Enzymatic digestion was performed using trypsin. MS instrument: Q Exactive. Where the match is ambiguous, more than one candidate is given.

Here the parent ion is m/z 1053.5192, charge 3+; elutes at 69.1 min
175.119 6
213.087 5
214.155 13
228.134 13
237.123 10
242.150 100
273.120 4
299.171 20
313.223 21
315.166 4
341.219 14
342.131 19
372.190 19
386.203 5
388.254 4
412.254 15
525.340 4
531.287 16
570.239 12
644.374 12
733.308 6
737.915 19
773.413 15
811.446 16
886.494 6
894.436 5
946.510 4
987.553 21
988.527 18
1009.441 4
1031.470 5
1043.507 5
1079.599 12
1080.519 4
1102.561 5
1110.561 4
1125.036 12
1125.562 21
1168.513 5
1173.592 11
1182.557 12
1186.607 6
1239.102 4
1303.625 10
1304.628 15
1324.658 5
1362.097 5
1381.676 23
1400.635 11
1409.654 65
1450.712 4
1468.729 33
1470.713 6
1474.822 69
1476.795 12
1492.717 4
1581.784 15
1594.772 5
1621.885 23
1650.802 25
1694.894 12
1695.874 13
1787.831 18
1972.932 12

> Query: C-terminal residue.
R, arginine.

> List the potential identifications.
AGIVPDEIDYINAHGTSTMADTIELGAVER - 99%

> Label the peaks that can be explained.
y1+ at 175.119, internal PD at 213.087, a3+ at 214.155, internal IN at 228.134, b3+ at 242.150, internal INA at 299.171, a4+ at 313.223, b4+ at 341.219, internal PDE at 342.131, y3-NH3+ at 386.203, y5+ at 531.287, internal PDEID at 570.239, y6+ at 644.374, y7+ at 773.413, y8+ at 886.494, y17++ at 894.436, y9+ at 987.553, y20++ at 1043.507, y10+ at 1102.561, y21++ at 1125.036, y11+ at 1173.592, y22++ at 1182.557, b11+ at 1186.607, y23++ at 1239.102, y24++ at 1303.625, y12+ at 1304.628, y26-H2O++ at 1400.635, y26++ at 1409.654, y27-NH3++ at 1450.712, y14+ at 1492.717, y16+ at 1650.802, y17+ at 1787.831, y19+ at 1972.932

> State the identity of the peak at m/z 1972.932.
The ion at m/z 1972.932 is y19+, corresponding to the last 19 residues (NAHGTSTMADTIELGAVER), charge 1+.

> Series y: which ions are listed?
y1, y5, y6, y7, y8, y9, y10, y11, y12, y14, y16, y17, y19, y20, y21, y22, y23, y24 and y26.

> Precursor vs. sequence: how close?
theoretical_mz=1053.5152; error=+3.8 ppm.

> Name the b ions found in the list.
b3, b4 and b11.